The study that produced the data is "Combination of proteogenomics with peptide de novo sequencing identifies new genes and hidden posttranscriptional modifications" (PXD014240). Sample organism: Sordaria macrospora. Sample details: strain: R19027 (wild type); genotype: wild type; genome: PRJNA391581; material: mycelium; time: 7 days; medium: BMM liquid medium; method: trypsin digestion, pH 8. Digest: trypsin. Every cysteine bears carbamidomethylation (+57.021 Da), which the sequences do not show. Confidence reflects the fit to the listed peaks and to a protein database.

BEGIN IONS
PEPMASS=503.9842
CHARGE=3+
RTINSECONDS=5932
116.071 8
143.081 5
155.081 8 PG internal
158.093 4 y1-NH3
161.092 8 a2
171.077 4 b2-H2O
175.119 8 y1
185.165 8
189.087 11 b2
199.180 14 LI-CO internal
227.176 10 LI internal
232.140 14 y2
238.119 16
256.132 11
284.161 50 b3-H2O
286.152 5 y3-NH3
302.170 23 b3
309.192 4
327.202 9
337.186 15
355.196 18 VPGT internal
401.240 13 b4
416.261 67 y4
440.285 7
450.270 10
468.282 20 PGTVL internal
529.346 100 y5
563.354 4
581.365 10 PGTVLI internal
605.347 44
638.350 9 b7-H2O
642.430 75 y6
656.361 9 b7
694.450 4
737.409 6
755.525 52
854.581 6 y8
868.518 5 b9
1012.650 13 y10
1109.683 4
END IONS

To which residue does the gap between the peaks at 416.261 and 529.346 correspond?
Difference 113.085, in line with leucine or isoleucine (L/I) (residue mass 113.084).

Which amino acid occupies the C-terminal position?
Residue: arginine (R).

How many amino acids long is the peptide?
15 amino acid residues.

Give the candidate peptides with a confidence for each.
STLVPGTVLILLAGR - almost certain, 99%

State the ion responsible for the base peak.
Ion y5 is the peak at m/z 529.346: the last 5 residues (LLAGR), charge 1+.

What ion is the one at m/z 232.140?
Ion y2 is the peak at m/z 232.140: the last 2 residues (GR), charge 1+.

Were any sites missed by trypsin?
There are none.